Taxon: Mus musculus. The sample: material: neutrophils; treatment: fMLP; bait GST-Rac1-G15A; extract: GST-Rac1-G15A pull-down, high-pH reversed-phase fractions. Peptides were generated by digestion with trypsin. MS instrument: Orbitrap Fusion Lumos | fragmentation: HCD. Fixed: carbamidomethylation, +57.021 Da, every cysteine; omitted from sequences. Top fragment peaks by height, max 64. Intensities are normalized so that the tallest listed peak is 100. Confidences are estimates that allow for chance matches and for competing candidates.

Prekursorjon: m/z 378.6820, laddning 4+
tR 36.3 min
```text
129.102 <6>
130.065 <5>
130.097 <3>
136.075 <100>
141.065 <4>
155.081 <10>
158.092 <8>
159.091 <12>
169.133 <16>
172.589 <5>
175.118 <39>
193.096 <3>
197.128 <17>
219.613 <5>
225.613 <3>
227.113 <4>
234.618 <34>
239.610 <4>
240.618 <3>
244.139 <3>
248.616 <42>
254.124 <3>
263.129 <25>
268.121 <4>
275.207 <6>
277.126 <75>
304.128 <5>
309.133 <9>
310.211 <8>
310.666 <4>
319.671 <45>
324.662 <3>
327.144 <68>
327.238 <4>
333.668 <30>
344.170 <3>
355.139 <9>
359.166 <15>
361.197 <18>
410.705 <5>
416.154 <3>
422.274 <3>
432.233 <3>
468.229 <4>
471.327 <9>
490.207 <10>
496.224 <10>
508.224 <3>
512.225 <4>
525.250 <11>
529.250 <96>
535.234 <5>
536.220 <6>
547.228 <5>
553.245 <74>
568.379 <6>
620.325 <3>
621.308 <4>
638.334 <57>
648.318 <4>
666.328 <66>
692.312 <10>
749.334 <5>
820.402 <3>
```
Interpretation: SRDHGLPGYN(-nh3)AWR
Chance of being right: 75%
Observed mass: 1510.699 Da
Fragment assignments: 136.075 (Y immonium); 529.250 (y4); 277.126 (b5++); 553.245 (b5); 666.328 (b6); 638.334 (a6); 248.616 (b4++); 175.118 (y1); 333.668 (b6++); 361.197 (y2); 359.166 (b3); 159.091 (W immonium); 525.250 (a5); 692.312 (y5); 155.081 (int(PG)); 496.224 (b4); 355.139 (int(N(-nh3)AW)); 158.092 (y1-NH3); 536.220 (b5-NH3); 410.705 (b8++); 749.334 (y6); 172.589 (y2-NH3++); 535.234 (b5-H2O); 512.225 (y4-NH3); 648.318 (b6-H2O); 227.113 (b2-NH3); 468.229 (a4); 239.610 (b4-H2O++); 268.121 (b5-H2O++); 820.402 (b8); 344.170 (y2-NH3); 324.662 (b6-H2O++); 244.139 (b2); 432.233 (y3)